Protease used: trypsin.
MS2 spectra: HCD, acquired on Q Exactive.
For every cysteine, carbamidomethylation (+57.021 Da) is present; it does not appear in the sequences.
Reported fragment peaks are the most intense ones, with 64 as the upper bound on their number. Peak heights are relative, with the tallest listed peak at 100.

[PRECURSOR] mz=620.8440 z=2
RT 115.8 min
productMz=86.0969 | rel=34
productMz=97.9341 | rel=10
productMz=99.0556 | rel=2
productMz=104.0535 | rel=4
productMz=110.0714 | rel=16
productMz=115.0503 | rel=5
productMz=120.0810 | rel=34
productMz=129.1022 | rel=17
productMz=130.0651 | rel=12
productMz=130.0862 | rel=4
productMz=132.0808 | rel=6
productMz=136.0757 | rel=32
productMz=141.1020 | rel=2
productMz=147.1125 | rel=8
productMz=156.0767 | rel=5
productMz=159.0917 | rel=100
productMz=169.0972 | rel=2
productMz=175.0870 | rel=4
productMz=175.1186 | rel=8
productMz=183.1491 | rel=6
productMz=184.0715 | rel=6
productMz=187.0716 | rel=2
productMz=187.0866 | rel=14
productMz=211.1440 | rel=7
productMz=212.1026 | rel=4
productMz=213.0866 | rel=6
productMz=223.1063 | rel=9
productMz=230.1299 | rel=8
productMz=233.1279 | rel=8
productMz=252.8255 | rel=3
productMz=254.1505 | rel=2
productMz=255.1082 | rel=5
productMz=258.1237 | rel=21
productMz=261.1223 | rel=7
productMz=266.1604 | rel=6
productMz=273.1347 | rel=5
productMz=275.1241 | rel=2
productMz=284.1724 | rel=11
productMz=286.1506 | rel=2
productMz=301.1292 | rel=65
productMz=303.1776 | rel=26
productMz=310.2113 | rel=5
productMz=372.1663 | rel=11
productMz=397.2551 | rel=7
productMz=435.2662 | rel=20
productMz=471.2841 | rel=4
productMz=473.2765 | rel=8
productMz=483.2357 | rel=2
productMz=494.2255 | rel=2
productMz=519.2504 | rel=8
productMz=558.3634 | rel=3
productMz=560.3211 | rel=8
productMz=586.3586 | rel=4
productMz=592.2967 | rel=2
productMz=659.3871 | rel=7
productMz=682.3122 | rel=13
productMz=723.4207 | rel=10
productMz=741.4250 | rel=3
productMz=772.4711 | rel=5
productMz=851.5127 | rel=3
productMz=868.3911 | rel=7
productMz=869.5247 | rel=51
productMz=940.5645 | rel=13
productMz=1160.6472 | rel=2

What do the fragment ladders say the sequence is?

In neutral form, the 2+ precursor at m/z 620.8440 has a mass of 1239.673 Da.

y fragments, read from the C-terminus, starting with one water and one proton (19.018):
y1 147.1125: +128.0947 = K
y2 284.1724: +137.0599 = H
y3 397.2551: +113.0827 = L/I
y4 560.3211: +163.0660 = Y
y5 659.3871: +99.0660 = V
y6 772.4711: +113.0840 = L/I
y7 869.5247: +97.0536 = P
y8 940.5645: +71.0398 = A
Between the last y ion and the whole peptide (MH+): 300.12 = tentatively H + Y, or N + W, order unknown

b ions read from the N-terminal end; the starting point is a proton (1.007):
b(n) 115.0503: +114.0430 = tentatively N, or G + G
b(n) 301.1292: +186.0789 = W
b(n) 372.1663: +71.0371 = A

These steps get as far as <114.0430>WAPLVYLHK, leaving the gaps open. L stands for leucine or isoleucine, which have the same mass.

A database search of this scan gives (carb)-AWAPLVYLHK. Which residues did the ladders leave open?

114.0430: (carb)-A, 114.043 by calculation
Whole peptide: calculated 1239.676 Da, measured 1239.673.

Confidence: 0.85
Peak identities:
86.0969 imm. L/I
110.0714 imm. H
115.0503 b(1)
129.1022 y(1)-H2O
130.0862 y(1)-NH3
136.0757 imm. Y
141.1020 int(AP-CO)
147.1125 y(1)
159.0917 imm. W
169.0972 int(AP)
183.1491 int(PL-CO)
211.1440 int(PL)
230.1299 int(WA-CO)
258.1237 int(WA)
266.1604 y(2)-H2O
273.1347 a(2)
284.1724 y(2)
301.1292 b(2)
310.2113 int(PLV)
372.1663 b(3)
397.2551 y(3)
435.2662 y(7)++
473.2765 int(PLVY)
560.3211 y(4)
586.3586 int(PLVYL)
659.3871 y(5)
723.4207 int(PLVYLH)
772.4711 y(6)
869.5247 y(7)
940.5645 y(8)